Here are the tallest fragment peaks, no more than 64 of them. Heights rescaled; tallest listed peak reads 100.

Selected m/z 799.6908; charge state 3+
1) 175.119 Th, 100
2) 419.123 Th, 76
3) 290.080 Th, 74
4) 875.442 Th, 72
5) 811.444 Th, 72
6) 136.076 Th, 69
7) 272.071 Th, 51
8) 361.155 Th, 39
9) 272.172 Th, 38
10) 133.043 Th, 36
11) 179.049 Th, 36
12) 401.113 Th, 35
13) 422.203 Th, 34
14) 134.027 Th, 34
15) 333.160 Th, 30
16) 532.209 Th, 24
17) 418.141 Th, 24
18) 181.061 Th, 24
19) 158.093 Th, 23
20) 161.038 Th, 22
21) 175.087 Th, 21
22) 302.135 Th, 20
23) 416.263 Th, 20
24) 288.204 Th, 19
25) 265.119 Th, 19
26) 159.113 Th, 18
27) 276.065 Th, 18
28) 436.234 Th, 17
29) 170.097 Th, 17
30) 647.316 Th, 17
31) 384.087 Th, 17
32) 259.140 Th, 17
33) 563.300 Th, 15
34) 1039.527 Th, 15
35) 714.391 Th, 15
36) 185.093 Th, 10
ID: C(+57.02)Q(+0.98)EILSVDC(+57.02)STNNPSQM(+15.99)QLR [high]
Mods: carbamidomethylation on C1, deamidation on Q2, carbamidomethylation on C9 and oxidation on M17
Error: +4.1 ppm
Matched intensity: 59%
Bonds covered: 8 of 19
Order taken from the database: C1-Q2, L5-N13, P14-Q16
Interpreted peaks:
1) 175.119 Th, 100 (y1+)
2) 419.123 Th, 76 (b3+)
3) 290.080 Th, 74 (b2+)
4) 875.442 Th, 72 (y7+)
5) 811.444 Th, 72 (y7-CH4SO+)
6) 136.076 Th, 69 (unassigned)
7) 272.071 Th, 51 (b2-H2O+)
8) 361.155 Th, 39 (unassigned)
9) 272.172 Th, 38 (unassigned)
10) 133.043 Th, 36 (a1+)
11) 179.049 Th, 36 (unassigned)
12) 401.113 Th, 35 (b3-H2O+)
13) 422.203 Th, 34 (unassigned)
14) 134.027 Th, 34 (unassigned)
15) 333.160 Th, 30 (unassigned)
16) 532.209 Th, 24 (b4+)
17) 418.141 Th, 24 (unassigned)
18) 181.061 Th, 24 (unassigned)
19) 158.093 Th, 23 (y1-NH3+)
20) 161.038 Th, 22 (unassigned)
21) 175.087 Th, 21 (unassigned)
22) 302.135 Th, 20 (int. SVD)
23) 416.263 Th, 20 (y3+)
24) 288.204 Th, 19 (y2+)
25) 265.119 Th, 19 (unassigned)
26) 159.113 Th, 18 (unassigned)
27) 276.065 Th, 18 (int. DC(+57.02))
28) 436.234 Th, 17 (unassigned)
29) 170.097 Th, 17 (unassigned)
30) 647.316 Th, 17 (unassigned)
31) 384.087 Th, 17 (unassigned)
32) 259.140 Th, 17 (unassigned)
33) 563.300 Th, 15 (y4+)
34) 1039.527 Th, 15 (y9-CH4SO+)
35) 714.391 Th, 15 (y6-CH4SO+)
36) 185.093 Th, 10 (int. PS)

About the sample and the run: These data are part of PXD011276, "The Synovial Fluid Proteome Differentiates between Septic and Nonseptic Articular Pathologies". Organism of origin: Equus caballus. Experimental condition: material: synovial fluid; health: osteochondrosis; extract: ProteoMiner low-abundance protein enrichment, on-bead tryptic digest. enzyme=trypsin. Instrument: Q Exactive.